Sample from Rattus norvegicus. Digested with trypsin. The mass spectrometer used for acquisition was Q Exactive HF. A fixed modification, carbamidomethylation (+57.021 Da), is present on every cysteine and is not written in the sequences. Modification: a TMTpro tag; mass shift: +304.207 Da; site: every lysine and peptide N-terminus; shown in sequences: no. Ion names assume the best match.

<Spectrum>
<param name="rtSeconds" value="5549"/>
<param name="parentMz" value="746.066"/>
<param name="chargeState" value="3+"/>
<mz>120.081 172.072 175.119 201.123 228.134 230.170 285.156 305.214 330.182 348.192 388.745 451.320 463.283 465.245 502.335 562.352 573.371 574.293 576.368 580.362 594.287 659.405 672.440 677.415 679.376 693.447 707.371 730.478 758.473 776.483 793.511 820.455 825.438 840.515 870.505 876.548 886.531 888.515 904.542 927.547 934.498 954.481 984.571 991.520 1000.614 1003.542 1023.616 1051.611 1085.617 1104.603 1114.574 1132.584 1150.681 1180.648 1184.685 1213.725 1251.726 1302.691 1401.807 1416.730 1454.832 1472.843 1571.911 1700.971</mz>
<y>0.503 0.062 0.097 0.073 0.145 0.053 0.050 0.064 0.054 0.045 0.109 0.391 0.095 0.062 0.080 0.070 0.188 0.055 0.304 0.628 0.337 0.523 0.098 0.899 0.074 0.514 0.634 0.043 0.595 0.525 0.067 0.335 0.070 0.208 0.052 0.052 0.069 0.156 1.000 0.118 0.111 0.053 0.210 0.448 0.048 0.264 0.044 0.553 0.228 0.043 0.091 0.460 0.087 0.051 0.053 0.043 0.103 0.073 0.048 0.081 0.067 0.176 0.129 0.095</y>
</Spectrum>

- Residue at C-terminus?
  Arginine, R.

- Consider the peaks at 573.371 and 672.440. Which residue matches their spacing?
  The spacing of 99.069 matches valine (V), whose residue mass is 99.068.

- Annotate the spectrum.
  {"y1 +R": 175.119, "y4 +LTL": 502.335, "y5 +A": 573.371, "y6 +V": 672.440, "y8 +ES": 888.515, "y9 +D": 1003.542, "y10 +E": 1132.584, "y12 +GI": 1302.691, "y13 +N": 1416.730, "b1 +C": 465.245, "b2 +E": 594.287, "b3 +L": 707.371, "b4 +I": 820.455, "b5 +N": 934.498, "b6 +G": 991.520, "b7 +I": 1104.603, "y8-H2O": 870.505, "y10-H2O": 1114.574, "a3": 679.376, "ING internal": 285.156, "whole tag": 305.214}

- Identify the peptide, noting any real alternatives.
  CELINGIEDESVALTLR
Estimated probability: 0.99

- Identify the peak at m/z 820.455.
  At m/z 820.455: b4, corresponding to the first 4 residues (CELI), charge 1+.